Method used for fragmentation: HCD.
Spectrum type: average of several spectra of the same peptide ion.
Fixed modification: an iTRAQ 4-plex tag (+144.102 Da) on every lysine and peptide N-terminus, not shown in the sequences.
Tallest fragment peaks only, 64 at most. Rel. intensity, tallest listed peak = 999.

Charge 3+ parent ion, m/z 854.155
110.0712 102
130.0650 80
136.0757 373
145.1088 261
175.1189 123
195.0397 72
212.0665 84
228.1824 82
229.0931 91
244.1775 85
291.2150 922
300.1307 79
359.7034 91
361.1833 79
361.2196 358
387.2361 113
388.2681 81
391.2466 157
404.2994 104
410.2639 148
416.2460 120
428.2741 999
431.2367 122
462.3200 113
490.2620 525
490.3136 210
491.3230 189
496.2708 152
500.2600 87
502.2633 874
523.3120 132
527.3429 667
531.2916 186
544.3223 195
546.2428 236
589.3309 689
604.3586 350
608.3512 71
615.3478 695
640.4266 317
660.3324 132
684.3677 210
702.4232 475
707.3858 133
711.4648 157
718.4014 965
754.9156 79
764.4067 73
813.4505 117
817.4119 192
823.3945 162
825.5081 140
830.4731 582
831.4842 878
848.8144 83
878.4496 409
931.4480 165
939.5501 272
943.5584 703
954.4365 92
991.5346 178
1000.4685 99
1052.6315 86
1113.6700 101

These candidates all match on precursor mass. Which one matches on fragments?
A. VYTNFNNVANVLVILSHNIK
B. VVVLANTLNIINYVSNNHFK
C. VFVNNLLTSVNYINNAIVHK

C, that is, VFVNNLLTSVNYINNAIVHK.

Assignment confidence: 0.99
Annotated peaks:
291.2150 y1
428.2741 y2
527.3429 y3
640.4266 y4
711.4648 y5
825.5081 y6
939.5501 y7
1052.6315 y8
608.3512 y9 2+
244.1775 b1
391.2466 b2
490.3136 b3
604.3586 b4
718.4014 b5
831.4842 b6
410.2639 y2-H2O
462.3200 a3
229.0931 internal-NN
300.1307 internal-NNA
361.1833 internal-FVN
490.2620 internal-VNYI
110.0712 imm. H
136.0757 imm. Y
145.1088 tag ion